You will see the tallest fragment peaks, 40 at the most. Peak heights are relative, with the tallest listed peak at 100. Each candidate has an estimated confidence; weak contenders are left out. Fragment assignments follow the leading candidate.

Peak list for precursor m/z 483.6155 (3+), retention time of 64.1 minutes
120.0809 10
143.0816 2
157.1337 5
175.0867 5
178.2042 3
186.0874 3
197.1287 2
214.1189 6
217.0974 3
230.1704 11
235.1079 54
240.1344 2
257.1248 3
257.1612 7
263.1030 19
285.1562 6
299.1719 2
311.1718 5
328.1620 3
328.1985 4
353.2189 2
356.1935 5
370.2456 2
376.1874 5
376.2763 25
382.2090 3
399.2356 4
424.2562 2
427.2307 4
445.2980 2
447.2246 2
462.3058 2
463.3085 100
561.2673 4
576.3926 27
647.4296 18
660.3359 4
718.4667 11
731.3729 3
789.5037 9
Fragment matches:
  376.2763 y1 +K[+229.1629]
  463.3085 y2 +S
  576.3926 y3 +I
  647.4296 y4 +A
  718.4667 y5 +A
  789.5037 y6 +A
  263.1030 b2 +DF
  376.1874 b3 +L
  447.2246 b4 +A
  561.2673 b6 +GG
  660.3359 b7 +V
  731.3729 b8 +A
  445.2980 y2-H2O
  235.1079 a2
  143.0816 int(AA)
  186.0874 int(AGG)
  214.1189 int(GGV)
  285.1562 int(AGGV)
  299.1719 int(LAGG)
  120.0809 Imm-F
  230.1704 tag ion
Proposed peptides:
1. DFLAGGVAAAISK[+229.1629] - 99%
Chemical formula: C63[13C]4H110N15[15N]O19; Theoretical neutral mass: 1447.8238 Da; Mass error: +0.6 ppm; Bonds covered: 10 of 12; Observed mass: 1447.825 Da; Order not fixed by the main ion series: D1-F2

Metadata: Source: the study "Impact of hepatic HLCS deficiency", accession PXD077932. Taxon: Mus musculus. The protein sample was treated with trypsin for digestion. Instrument = Orbitrap Fusion Lumos; fragmentation = HCD.